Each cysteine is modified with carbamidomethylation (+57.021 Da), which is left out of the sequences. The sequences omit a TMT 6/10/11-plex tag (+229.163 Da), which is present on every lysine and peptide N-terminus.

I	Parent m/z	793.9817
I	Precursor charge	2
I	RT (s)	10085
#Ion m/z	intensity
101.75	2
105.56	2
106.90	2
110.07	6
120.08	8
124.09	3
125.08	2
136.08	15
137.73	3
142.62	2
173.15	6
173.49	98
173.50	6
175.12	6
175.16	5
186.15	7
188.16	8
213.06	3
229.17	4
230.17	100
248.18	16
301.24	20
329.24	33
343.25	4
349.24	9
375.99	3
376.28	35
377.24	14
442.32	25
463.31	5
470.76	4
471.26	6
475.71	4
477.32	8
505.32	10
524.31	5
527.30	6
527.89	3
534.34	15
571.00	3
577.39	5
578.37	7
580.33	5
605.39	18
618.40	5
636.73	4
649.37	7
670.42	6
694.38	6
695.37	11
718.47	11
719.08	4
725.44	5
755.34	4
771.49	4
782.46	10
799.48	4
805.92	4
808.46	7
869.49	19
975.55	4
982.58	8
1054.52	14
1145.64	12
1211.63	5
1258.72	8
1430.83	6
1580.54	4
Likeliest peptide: VLYLSGFTTK (prob. 0.99)
Modified residues: only the fixed ones
Theoretical neutral mass: 1585.9485 Da
Mass error: +0.2 ppm
Intensity explained: 48%
Bonds covered: 9 of 9
Assigned peaks: whole tag 230.17; y1 376.28; b1 329.24; b2 442.32; a1 301.24; y6 869.49; b3 605.39; immonium Y 136.08; y8 1145.64; b4 718.47; y5 782.46; y9 1258.72; immonium F 120.08; y2 477.32; y7 982.58; y3 578.37; a3 577.39; y4 725.44

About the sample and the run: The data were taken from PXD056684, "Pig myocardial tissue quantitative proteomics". Source species: Sus scrofa domesticus. The sample: strain: Large White; material: myocardial tissue. enzyme=trypsin. Run on Orbitrap Fusion, fragmented with HCD.